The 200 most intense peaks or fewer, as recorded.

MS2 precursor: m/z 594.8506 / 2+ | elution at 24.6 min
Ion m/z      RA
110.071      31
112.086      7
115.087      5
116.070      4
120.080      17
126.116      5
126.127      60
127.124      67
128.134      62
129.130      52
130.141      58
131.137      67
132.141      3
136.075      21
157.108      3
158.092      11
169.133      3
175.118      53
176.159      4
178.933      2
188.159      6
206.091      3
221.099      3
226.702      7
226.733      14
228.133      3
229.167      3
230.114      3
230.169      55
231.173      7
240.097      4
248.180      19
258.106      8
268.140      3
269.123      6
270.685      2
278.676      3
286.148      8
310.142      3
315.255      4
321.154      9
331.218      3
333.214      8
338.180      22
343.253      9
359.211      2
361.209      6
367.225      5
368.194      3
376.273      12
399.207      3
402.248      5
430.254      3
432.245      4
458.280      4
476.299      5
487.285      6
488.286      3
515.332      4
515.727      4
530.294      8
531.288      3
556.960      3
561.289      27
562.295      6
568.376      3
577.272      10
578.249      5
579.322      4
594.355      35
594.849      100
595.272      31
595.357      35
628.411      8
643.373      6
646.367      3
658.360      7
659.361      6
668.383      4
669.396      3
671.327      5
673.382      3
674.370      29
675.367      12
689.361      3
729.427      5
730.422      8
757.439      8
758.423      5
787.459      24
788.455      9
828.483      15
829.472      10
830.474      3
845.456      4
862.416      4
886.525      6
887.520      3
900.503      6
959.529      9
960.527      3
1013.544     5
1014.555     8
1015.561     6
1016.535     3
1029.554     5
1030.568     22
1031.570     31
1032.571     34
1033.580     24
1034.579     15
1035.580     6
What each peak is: y1 = 175.118 | y3 = 402.248 | y4 = 515.332 | y5 = 628.411 | y7 = 828.483 | b1 = 361.209 | b2 = 432.245 | b3 = 561.289 | b4 = 674.370 | b5 = 787.459 | b6 = 886.525 | y1-H2O = 157.108 | y1-NH3 = 158.092 | y2-NH3 = 286.148 | a1 = 333.214 | a4 = 646.367 | parent++ = 594.849 | imm(R-NH3) = 112.086 | cleaved tag = 230.169 | reporter ion = 126.116 | reporter ion = 126.127 | reporter ion = 127.124 | reporter ion = 128.134 | reporter ion = 129.130 | reporter ion = 130.141 | reporter ion = 131.137 | reporter ion iso1 = 132.141 | cleaved tag iso1 = 231.173 | b3 iso1 = 562.295 | parent++ iso1 = 595.357 | b4 iso1 = 675.367 | b5 iso1 = 788.455 | b6 iso1 = 887.520
Call: (+229.16)-MAEILVQR
Probability: 0.99
Alternative assignments: n/a
Formula: C49[13C]4H94N13[15N]O14S
Theoretical neutral mass: 1187.6899 Da
Bond coverage: 7 of 7
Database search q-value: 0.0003
Order taken from the database: none

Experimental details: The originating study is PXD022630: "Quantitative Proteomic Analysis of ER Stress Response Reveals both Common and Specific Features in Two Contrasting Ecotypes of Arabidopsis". In terms of species, the sample is from Arabidopsis thaliana. Experimental condition: material: whole seedlings. Proteolytic enzyme: trypsin. Fragmentation was carried out by HCD, with Q Exactive as the instrument.